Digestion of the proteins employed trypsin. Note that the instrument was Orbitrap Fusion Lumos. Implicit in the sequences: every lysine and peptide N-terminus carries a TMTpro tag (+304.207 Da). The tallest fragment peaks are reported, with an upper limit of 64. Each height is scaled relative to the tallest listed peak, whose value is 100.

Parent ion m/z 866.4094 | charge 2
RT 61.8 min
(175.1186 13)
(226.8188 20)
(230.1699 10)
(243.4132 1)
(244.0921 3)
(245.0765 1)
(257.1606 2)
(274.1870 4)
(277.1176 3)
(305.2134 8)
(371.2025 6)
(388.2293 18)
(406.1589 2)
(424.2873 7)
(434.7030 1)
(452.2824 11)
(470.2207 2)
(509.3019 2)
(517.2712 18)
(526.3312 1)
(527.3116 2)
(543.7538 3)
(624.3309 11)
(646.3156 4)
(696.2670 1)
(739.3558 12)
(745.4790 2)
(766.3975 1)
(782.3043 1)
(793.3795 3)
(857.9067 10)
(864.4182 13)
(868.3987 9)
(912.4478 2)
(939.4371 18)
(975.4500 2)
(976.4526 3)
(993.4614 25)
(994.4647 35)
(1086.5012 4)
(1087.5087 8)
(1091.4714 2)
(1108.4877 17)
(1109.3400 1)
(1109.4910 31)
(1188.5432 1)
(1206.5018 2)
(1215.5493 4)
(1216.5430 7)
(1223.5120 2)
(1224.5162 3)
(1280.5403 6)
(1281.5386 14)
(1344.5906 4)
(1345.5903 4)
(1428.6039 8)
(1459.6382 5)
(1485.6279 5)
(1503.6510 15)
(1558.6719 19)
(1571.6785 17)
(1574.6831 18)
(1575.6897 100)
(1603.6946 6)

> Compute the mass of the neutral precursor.
Multiplying (m/z − 1.00728) by 2 gives a neutral mass of 1730.804 Da.

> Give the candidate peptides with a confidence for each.
FGDDEAFEENVR
Confidence: 99%
Close rivals: -

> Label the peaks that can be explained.
y1 at 175.1186; y2-NH3 at 257.1606; y2 at 274.1870; cleaved tag at 305.2134; y3-NH3 at 371.2025; y3 at 388.2293; int FEE at 406.1589; a1 at 424.2873; b1 at 452.2824; b2 at 509.3019; y4 at 517.2712; b3 at 624.3309; y5 at 646.3156; b4 at 739.3558; y6 at 793.3795; y7 at 864.4182; b5 at 868.3987; b6 at 939.4371; y8-H2O at 975.4500; y8 at 993.4614; b7 at 1086.5012; y9-NH3 at 1091.4714; y9 at 1108.4877; b8 at 1215.5493; y10 at 1223.5120; y11 at 1280.5403; b9 at 1344.5906; b9 M+1 at 1345.5903